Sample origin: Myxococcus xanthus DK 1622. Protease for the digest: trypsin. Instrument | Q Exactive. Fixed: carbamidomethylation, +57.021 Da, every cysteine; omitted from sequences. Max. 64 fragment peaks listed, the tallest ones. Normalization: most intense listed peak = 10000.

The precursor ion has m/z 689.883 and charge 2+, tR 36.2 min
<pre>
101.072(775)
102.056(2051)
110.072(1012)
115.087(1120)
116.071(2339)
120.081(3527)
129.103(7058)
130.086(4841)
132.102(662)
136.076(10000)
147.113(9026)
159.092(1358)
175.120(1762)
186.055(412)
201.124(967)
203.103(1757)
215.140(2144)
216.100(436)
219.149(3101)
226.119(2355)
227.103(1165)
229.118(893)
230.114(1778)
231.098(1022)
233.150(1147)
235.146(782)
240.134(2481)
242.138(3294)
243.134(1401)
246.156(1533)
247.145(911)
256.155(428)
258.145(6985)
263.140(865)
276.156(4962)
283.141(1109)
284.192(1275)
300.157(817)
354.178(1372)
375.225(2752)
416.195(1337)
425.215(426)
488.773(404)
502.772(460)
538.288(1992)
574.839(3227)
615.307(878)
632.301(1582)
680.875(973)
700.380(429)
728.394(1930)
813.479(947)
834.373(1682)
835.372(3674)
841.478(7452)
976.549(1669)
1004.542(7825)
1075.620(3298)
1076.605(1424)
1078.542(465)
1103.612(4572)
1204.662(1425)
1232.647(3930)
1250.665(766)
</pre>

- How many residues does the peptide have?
  11 amino acid residues.

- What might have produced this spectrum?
  1. TELRDLIYVEK [almost certain, 99%]

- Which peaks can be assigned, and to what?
  - 102.06: immonium E
- 129.10: y1-H2O
- 130.09: y1-NH3
- 136.08: immonium Y
- 147.11: y1
- 201.12: internal DL-CO
- 203.10: a2
- 215.14: internal EL-CO
- 229.12: internal DL
- 231.10: b2
- 235.15: internal YV-CO
- 243.13: internal EL
- 258.15: y2-H2O
- 263.14: internal YV
- 276.16: y2
- 375.23: y3
- 502.77: b8++
- 538.29: y4
- 574.84: y9++
- 615.31: b5
- 680.88: parent-H2O++
- 728.39: b6
- 813.48: a7
- 841.48: b7
- 976.55: a8
- 1004.54: b8
- 1075.62: a9
- 1103.61: b9
- 1204.66: a10
- 1232.65: b10

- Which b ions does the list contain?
  b2, b5, b6, b7, b8, b9 and b10.

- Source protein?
  Outer membrane beta-barrel domain-containing protein (MXAN_2540, Q1D9B4), residues 219 to 229.